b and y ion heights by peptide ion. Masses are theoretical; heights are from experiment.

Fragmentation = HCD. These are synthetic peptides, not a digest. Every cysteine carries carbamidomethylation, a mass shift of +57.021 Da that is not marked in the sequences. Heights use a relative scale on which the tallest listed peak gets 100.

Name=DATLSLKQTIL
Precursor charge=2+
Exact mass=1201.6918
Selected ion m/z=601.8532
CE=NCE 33
moz 132.102 int 66 id y1
moz 187.071 int 68 id b2
moz 245.186 int 31 id y2
moz 288.119 int 100 id b3
moz 401.203 int 14 id b4
moz 429.240 int 5 id b8(2+)
moz 474.292 int 8 id y4
moz 479.764 int 15 id b9(2+)
moz 488.235 int 23 id b5
moz 601.319 int 21 id b6
moz 602.387 int 30 id y5
moz 715.471 int 9 id y6
moz 729.414 int 12 id b7
moz 802.503 int 39 id y7
moz 857.473 int 49 id b8
moz 915.587 int 10 id y8
moz 958.520 int 98 id b9
moz 1016.635 int 3 id y9
moz 1071.604 int 6 id b10
$$$$

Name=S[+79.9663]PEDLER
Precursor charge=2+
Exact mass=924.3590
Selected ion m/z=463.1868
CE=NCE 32
moz 175.119 int 21 id y1
moz 265.058 int 2 id b2
moz 304.162 int 11 id y2
moz 379.688 int 72 id y6(2+)
moz 394.101 int 1 id b3
moz 417.246 int 31 id y3
moz 532.273 int 100 id y4
moz 661.315 int 57 id y5
moz 758.368 int 31 id y6
$$$$

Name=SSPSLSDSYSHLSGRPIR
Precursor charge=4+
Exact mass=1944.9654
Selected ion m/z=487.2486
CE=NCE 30
moz 175.071 int 24 id b2
moz 175.119 int 10 id y1
moz 312.523 int 5 id y8(3+)
moz 341.533 int 6 id y9(3+)
moz 343.209 int 7 id y6(2+)
moz 385.256 int 5 id y3
moz 395.888 int 3 id y10(3+)
moz 399.751 int 15 id y7(2+)
moz 424.898 int 15 id y11(3+)
moz 463.241 int 6 id y12(3+)
moz 468.280 int 15 id y8(2+)
moz 492.251 int 22 id y13(3+)
moz 511.796 int 32 id y9(2+)
moz 529.946 int 15 id y14(3+)
moz 558.957 int 14 id y15(3+)
moz 591.308 int 36 id y16(3+)
moz 593.328 int 15 id y10(2+)
moz 636.844 int 39 id y11(2+)
moz 694.357 int 30 id y12(2+)
moz 737.873 int 100 id y13(2+)
moz 794.416 int 30 id y14(2+)
moz 837.932 int 40 id y15(2+)
$$$$